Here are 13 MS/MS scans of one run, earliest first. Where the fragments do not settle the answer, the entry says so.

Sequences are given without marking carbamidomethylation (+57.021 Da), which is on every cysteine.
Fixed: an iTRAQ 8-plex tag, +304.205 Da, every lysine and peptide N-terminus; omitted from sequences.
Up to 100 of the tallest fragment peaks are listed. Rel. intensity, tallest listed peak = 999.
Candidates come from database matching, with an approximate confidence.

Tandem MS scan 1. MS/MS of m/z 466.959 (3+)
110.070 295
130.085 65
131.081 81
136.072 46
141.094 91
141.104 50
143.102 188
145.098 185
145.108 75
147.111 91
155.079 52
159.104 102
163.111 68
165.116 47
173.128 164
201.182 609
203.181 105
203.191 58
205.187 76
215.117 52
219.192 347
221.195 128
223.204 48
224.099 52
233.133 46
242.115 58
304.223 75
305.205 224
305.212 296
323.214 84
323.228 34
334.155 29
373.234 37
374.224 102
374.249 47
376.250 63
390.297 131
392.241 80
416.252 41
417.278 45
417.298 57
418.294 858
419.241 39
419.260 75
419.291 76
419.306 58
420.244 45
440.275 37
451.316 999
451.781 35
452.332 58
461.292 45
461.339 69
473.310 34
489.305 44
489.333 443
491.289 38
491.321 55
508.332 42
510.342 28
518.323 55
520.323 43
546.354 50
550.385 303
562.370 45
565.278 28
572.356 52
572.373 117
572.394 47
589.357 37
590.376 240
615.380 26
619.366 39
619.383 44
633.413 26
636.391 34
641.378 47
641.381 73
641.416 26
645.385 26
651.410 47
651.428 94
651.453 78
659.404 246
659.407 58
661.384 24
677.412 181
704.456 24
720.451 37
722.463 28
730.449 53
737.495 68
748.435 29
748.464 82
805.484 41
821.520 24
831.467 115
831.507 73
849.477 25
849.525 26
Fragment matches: nothing assigned
Ranking: unknown

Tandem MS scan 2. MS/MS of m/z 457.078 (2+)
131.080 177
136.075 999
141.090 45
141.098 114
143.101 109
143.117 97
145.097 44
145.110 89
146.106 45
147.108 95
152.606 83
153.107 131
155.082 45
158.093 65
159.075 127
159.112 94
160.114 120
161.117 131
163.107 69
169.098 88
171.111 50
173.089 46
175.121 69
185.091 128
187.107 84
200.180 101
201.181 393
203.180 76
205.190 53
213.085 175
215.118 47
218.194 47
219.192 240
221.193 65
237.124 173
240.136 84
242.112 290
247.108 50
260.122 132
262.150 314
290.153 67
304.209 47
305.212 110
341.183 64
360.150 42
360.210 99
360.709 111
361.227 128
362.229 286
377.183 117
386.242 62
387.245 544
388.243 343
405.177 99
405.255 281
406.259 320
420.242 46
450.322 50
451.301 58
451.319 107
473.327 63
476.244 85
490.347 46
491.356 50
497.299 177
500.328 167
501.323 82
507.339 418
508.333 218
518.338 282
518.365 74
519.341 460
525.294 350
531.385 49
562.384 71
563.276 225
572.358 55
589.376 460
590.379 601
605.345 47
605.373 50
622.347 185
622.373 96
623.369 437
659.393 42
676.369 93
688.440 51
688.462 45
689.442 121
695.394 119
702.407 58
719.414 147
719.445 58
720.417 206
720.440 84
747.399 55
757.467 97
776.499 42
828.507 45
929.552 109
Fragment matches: nothing assigned
Ranking: unidentified

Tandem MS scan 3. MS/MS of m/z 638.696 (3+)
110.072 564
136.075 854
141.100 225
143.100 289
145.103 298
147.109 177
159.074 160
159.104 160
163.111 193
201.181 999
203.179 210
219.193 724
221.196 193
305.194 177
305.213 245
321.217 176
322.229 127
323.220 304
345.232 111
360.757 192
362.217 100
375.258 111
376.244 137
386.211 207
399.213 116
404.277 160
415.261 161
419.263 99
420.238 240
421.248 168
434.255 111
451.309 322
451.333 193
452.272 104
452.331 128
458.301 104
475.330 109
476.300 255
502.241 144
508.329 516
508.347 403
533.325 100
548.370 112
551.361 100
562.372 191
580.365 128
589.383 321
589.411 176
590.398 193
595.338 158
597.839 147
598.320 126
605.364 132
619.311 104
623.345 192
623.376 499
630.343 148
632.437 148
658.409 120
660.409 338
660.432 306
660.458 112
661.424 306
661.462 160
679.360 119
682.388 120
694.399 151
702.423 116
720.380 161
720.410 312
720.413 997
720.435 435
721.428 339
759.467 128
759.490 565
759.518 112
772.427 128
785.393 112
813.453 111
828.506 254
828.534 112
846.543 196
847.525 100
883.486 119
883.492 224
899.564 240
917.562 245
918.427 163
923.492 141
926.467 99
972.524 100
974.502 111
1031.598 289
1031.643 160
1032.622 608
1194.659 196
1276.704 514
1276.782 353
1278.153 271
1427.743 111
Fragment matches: nothing assigned
Ranking: no confident match

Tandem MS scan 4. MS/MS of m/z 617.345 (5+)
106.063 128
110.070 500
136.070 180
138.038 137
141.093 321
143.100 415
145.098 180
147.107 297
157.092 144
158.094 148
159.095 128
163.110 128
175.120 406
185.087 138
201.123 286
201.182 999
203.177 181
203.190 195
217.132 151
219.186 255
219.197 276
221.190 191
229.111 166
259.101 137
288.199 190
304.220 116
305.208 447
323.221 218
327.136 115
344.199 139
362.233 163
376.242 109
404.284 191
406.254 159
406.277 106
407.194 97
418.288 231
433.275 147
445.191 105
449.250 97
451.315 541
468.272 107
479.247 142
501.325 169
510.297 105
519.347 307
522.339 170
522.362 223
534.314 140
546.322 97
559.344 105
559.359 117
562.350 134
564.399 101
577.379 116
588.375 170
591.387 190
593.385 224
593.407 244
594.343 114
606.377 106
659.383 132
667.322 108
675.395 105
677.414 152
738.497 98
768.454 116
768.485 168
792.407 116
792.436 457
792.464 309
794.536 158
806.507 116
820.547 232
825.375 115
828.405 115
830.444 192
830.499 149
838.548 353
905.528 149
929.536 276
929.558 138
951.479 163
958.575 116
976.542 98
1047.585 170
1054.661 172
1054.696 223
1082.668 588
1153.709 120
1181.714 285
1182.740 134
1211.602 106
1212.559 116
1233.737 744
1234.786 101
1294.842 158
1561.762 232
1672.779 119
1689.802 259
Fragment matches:
| m/z | ion |
|---|---|
| 110.070 | immonium H |
| 158.094 | y1-NH3 |
| 175.120 | y1 |
| 288.199 | y2 |
| 591.387 | b5²⁺ |
| 820.547 | b2-H2O |
| 838.548 | b2 |
| 951.479 | y16²⁺ |
| 1082.668 | b4 |
| 1294.842 | b6 |
| 1561.762 | y13 |
| 1672.779 | y14-NH3 |
| 1689.802 | y14 |
Ranking:
#1 KTPFVIVQGHRPMYTTSNEIR: 0.65
#2 something else: 0.35

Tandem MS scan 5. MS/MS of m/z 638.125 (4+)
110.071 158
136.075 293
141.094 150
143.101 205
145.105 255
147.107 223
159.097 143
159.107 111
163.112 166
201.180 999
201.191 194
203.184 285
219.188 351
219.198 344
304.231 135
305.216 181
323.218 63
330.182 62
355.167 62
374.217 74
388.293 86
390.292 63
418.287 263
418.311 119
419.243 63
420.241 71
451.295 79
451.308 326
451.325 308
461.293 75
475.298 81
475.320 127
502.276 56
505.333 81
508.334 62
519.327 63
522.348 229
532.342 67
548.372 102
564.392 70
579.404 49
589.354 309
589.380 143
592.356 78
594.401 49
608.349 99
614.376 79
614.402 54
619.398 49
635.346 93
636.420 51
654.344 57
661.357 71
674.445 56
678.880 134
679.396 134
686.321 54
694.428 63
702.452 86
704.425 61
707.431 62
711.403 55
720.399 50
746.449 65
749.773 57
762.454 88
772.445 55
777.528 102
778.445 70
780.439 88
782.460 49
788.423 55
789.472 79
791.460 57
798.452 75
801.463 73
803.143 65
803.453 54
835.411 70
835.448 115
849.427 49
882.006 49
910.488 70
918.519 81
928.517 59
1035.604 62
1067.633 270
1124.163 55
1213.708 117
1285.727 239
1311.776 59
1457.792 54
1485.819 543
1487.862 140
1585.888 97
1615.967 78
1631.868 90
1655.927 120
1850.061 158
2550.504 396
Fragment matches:
| m/z | ion |
|---|---|
| 305.216 | whole tag |
| 475.320 | b2 |
| 532.342 | b3 |
| 614.376 | b9²⁺ |
| 777.528 | y4 |
| 789.472 | y11²⁺ |
Ranking:
#1 GLGPETIRVCNGLTAVKR: 0.65
#2 something else: 0.35

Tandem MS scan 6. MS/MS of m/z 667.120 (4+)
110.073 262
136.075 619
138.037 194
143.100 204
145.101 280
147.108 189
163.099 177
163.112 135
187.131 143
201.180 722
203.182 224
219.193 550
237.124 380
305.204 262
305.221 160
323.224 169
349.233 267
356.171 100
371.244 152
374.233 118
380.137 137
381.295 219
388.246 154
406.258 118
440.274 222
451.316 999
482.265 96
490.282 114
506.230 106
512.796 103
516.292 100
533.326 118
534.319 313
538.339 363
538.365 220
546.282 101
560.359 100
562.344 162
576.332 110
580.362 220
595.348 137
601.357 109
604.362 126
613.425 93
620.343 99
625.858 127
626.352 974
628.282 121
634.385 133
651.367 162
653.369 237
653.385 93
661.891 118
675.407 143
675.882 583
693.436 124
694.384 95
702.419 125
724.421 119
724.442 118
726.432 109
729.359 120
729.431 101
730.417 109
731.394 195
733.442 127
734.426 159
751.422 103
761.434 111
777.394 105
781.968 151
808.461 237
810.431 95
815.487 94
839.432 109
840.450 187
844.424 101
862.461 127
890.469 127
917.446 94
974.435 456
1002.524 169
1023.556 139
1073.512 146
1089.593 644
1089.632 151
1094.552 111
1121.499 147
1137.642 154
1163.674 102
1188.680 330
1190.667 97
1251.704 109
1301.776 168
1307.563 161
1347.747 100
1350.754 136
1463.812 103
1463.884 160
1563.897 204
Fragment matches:
| m/z | ion |
|---|---|
| 136.075 | immonium Y |
| 451.316 | y1 |
| 562.344 | y2-H2O |
| 580.362 | y2 |
| 675.407 | b3-H2O |
| 693.436 | b3 |
| 840.450 | b4 |
| 1137.642 | b7 |
| 1251.704 | b8 |
Ranking:
#1 QIFM[Oxidation]ALINAYAACGQLEK: 0.35
#2 TVNPLDTM[Oxidation]LRPGLDFHSK: 0.10
#3 something else: 0.55

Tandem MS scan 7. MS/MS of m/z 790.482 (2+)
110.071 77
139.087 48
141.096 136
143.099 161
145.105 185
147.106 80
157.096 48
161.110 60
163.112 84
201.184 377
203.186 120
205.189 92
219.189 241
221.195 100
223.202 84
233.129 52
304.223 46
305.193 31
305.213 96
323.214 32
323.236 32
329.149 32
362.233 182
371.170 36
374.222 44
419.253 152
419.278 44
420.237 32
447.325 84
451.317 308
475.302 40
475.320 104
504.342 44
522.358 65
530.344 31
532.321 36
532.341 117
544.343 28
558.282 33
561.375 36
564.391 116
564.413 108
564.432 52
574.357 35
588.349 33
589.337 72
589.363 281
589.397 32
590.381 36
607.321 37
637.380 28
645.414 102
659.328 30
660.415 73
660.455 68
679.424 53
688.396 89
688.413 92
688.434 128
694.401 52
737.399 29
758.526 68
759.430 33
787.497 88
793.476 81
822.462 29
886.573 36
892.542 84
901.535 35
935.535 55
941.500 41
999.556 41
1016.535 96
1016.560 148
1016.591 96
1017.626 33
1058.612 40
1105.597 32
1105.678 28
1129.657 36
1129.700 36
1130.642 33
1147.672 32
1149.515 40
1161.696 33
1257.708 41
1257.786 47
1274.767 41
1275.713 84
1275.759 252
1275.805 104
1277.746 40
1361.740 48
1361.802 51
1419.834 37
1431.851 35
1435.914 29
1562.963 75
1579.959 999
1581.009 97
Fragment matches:
| m/z | ion |
|---|---|
| 305.213 | whole tag |
| 362.233 | b1 |
| 447.325 | a2 |
| 451.317 | y1 |
| 475.320 | b2 |
| 561.375 | a3 |
| 564.413 | y2 |
| 589.363 | b3 |
| 679.424 | y3 |
| 688.434 | b4 |
| 787.497 | b5 |
| 793.476 | y4 |
| 892.542 | y5 |
| 901.535 | b6 |
| 999.556 | b7-NH3 |
| 1016.560 | b7 |
| 1129.657 | b8 |
| 1579.959 | p |
Ranking:
#1 GLNVVNDIK: 0.95

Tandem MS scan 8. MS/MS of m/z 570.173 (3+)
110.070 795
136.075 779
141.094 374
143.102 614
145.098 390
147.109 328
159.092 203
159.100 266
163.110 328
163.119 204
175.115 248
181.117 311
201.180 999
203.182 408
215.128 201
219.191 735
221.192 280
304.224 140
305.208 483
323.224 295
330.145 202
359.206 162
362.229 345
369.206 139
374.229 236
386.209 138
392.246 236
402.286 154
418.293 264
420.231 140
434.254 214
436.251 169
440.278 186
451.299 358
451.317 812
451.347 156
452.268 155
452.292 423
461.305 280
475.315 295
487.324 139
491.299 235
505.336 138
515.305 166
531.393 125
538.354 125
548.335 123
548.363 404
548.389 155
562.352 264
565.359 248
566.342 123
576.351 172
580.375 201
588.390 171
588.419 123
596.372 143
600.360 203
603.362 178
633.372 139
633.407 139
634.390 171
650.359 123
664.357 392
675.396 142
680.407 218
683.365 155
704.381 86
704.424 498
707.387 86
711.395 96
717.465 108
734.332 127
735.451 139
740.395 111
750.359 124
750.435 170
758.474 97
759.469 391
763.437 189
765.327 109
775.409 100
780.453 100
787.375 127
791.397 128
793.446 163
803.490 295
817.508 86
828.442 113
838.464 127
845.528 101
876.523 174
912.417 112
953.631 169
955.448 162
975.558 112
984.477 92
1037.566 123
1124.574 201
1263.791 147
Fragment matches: nothing assigned
Ranking: unassigned

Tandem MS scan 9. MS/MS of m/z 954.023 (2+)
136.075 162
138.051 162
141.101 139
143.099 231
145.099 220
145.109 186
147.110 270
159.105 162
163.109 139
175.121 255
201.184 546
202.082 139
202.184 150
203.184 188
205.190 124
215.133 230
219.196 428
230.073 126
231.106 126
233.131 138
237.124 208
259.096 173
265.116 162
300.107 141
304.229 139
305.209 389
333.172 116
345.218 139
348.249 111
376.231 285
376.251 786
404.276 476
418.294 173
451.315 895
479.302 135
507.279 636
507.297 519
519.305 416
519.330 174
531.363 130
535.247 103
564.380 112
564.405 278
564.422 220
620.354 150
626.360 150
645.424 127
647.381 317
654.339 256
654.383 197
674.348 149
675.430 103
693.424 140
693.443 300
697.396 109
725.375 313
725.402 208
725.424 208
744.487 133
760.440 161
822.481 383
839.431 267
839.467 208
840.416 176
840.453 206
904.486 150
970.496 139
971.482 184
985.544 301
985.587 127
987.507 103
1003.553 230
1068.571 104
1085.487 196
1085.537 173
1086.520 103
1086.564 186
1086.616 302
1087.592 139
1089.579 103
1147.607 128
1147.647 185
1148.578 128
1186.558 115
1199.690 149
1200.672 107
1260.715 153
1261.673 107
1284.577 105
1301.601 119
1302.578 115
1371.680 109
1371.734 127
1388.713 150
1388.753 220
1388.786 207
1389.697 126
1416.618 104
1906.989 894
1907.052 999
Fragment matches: nothing assigned
Ranking: unassigned

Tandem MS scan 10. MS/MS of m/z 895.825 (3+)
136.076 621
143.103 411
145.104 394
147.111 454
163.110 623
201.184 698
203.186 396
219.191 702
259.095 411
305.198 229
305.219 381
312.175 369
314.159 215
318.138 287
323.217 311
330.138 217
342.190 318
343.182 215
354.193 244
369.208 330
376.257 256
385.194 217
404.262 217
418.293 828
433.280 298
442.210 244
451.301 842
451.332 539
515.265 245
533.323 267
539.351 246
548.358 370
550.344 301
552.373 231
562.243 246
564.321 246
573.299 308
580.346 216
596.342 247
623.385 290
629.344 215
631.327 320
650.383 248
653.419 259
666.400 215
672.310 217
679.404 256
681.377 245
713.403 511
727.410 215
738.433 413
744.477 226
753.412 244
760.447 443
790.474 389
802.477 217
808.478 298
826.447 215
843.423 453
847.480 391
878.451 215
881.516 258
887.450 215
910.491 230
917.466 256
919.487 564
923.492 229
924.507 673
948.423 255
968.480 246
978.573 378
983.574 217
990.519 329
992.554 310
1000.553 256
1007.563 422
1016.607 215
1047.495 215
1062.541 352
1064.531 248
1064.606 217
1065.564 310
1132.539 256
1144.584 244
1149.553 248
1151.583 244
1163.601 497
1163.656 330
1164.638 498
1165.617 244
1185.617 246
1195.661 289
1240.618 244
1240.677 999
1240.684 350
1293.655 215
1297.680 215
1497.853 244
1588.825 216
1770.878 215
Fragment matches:
| m/z | ion |
|---|---|
| 305.219 | whole tag |
| 376.257 | b1 |
| 433.280 | b2 |
| 826.447 | y15-NH3²⁺ |
| 1240.677 | y11 |
Ranking:
#1 AGVVELGSVETVPEDQGVLDLVR: 0.45
#2 something else: 0.55

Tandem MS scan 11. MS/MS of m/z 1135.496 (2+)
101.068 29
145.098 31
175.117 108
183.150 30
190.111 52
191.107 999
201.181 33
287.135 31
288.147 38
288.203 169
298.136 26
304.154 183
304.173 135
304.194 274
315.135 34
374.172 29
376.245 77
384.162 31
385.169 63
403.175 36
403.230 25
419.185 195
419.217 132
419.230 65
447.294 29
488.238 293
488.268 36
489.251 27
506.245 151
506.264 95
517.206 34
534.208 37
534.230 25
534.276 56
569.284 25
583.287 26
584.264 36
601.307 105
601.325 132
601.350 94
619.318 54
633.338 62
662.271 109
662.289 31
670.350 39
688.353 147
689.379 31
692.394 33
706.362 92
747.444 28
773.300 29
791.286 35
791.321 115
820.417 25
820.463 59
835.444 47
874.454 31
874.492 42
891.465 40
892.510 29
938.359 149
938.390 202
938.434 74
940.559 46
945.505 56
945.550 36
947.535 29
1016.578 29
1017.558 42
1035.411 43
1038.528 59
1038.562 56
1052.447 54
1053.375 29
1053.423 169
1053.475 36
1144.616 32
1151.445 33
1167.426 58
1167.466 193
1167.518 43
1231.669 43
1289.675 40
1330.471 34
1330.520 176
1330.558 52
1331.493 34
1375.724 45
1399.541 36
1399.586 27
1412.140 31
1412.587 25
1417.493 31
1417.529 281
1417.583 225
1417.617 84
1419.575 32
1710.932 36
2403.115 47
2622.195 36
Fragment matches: nothing assigned
Ranking: no reliable match

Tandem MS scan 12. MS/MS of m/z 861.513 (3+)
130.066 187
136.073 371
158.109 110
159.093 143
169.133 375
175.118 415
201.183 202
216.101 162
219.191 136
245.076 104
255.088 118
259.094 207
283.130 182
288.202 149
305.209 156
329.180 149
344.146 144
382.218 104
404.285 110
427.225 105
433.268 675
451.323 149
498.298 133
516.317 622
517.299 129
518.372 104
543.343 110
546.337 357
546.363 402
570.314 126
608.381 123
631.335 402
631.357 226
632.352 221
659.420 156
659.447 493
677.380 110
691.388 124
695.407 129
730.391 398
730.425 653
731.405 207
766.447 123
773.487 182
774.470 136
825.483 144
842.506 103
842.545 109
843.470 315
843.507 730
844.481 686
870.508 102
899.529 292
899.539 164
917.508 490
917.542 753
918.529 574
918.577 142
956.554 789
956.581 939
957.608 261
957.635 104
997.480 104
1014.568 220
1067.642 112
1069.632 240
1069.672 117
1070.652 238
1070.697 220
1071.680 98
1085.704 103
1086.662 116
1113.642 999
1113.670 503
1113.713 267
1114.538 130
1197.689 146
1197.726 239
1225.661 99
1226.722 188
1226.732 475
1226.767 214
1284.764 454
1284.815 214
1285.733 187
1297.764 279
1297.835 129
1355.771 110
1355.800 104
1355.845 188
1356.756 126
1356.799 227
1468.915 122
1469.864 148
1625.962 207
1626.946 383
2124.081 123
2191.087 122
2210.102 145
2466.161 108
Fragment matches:
| m/z | ion |
|---|---|
| 175.118 | y1 |
| 288.202 | y2 |
| 344.146 | int. VDE |
| 433.268 | b1 |
| 498.298 | y4-H2O |
| 516.317 | y4 |
| 518.372 | a2 |
| 546.363 | b2 |
| 631.335 | y5 |
| 659.447 | b3 |
| 730.425 | y6 |
| 773.487 | b4 |
| 825.483 | y7-H2O |
| 842.506 | b5-H2O |
| 843.507 | y7 |
| 899.529 | b6-H2O |
| 917.542 | b6 |
| 956.581 | y8 |
| 1014.568 | b7 |
| 1069.672 | y9 |
| 1113.670 | b8 |
| 1197.726 | y10 |
| 1226.732 | b9 |
| 1284.764 | y11 |
| 1297.764 | b10 |
| 1355.800 | y12 |
| 1356.799 | y12 13C |
| 1625.962 | b13 |
Ranking:
#1 QIINSGPVIASQLLLVDEVIR isolated at M+1: 0.90

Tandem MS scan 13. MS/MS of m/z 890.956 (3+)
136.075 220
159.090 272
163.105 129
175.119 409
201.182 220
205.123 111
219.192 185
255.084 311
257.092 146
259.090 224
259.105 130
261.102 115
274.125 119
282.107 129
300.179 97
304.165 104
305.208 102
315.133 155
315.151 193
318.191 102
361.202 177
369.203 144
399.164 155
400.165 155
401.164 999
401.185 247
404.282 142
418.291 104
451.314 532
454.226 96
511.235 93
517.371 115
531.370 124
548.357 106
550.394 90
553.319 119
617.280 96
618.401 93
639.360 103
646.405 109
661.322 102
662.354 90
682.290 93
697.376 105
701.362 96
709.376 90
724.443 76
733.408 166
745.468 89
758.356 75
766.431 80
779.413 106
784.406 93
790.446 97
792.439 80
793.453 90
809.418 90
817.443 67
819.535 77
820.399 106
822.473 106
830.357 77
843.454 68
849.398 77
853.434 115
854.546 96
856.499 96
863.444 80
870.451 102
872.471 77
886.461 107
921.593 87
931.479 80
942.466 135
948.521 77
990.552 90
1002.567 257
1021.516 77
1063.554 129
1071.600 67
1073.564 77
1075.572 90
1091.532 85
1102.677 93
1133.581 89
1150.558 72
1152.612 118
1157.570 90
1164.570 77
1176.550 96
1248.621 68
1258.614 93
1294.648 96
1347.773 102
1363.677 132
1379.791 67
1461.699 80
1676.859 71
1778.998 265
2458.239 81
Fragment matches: nothing assigned
Ranking: unidentified

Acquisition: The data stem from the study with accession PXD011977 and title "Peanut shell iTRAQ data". Material from Arachis hypogaea was analysed. Recorded for this sample: run type: fraction series; material: shell; extract: high-pH reversed-phase peptide fraction; itraq channels: mixed treatment conditions. Enzyme used for proteolysis: trypsin. MS instrument: TripleTOF 5600.